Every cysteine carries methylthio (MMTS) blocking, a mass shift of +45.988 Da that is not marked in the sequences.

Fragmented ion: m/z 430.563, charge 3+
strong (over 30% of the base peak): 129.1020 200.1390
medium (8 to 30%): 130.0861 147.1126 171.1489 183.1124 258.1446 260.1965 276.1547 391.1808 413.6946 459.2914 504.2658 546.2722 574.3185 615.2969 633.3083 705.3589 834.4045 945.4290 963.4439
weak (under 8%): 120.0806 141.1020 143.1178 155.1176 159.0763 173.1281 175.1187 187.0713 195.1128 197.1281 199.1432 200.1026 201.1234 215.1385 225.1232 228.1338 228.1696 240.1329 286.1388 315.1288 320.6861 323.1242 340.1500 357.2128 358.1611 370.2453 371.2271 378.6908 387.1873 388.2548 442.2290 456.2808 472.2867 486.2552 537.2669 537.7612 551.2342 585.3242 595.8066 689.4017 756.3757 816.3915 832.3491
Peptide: VVKEEMDAQLK
Reliability: 99%
Calculated mass: 1288.6697 Da | Residues the ladder does not order: none
Assigned peaks:
- y1-H2O+, 129.1020
- y1-NH3+, 130.0861
- y1+, 147.1126
- b3-H2O++, 155.1176
- a2+, 171.1489
- b2+, 199.1432
- y2+, 260.1965
- internal-DAQ, 315.1288
- internal-VKE, 357.2128
- y3-H2O+, 370.2453
- y3-NH3+, 371.2271
- internal-KEE, 387.1873
- y3+, 388.2548
- b4+, 456.2808
- y4+, 459.2914
- internal-VKEE, 486.2552
- y9-H2O++, 537.2669
- y9-NH3++, 537.7612
- y9++, 546.2722
- y5+, 574.3185
- b5+, 585.3242
- y10++, 595.8066
- y6+, 705.3589
- y7-H2O+, 816.3915
- y7+, 834.4045
- y8-H2O+, 945.4290
- y8+, 963.4439

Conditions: Species sampled: Marchantia polymorpha. The proteins underwent trypsin digestion. Setup: Orbitrap Exploris 480, HCD.